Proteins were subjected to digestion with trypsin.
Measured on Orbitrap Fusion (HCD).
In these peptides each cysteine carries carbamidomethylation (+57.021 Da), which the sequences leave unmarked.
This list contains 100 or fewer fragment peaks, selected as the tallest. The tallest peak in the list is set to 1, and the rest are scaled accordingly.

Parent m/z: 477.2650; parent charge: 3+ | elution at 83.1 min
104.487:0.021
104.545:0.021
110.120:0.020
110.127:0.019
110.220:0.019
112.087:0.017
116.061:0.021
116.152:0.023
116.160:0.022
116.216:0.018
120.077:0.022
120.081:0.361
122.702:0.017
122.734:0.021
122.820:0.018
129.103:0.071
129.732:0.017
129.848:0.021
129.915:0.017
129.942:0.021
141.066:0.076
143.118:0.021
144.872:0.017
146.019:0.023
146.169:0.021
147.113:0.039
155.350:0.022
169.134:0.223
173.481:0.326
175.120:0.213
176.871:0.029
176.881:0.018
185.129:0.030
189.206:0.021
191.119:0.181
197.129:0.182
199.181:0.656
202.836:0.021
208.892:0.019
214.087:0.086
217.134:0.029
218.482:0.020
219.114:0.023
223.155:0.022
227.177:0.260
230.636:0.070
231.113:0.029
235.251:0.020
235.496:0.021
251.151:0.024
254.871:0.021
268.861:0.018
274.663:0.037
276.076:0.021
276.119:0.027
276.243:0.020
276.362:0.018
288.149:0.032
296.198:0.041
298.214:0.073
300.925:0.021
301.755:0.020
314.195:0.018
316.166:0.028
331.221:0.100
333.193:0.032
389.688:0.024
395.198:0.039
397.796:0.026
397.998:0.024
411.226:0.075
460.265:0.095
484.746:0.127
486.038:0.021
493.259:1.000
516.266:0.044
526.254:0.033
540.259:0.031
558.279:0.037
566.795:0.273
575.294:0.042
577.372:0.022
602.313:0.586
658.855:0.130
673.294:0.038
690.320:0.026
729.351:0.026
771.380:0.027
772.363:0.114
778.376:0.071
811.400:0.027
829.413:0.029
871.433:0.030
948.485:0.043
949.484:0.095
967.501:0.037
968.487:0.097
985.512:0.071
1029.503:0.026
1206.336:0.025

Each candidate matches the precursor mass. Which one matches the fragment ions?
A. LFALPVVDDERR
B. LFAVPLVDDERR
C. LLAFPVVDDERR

Pick C, LLAFPVVDDERR.

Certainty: 0.99
Labelled peaks:
R-NH3 immonium 112.087
F immonium 120.081
int. PV-CO 169.134
y1 175.120
int. LA 185.129
int. AF-CO 191.119
int. PV 197.129
a2 199.181
int. AF 219.114
b2 227.177
y3^2 230.636
y4^2 288.149
int. PVV 296.198
b3 298.214
y2-NH3 314.195
int. AFP 316.166
y2 331.221
y6^2 395.198
int. PVVD 411.226
y3 460.265
y8-NH3^2 484.746
y8^2 493.259
int. PVVDD 526.254
y9-NH3^2 558.279
y9^2 566.795
y4 575.294
y10^2 602.313
y11^2 658.855
y5-NH3 673.294
y5 690.320
y6-H2O 771.380
y6-NH3 772.363
y7-NH3 871.433
y8-H2O 967.501
y8-NH3 968.487
y8 985.512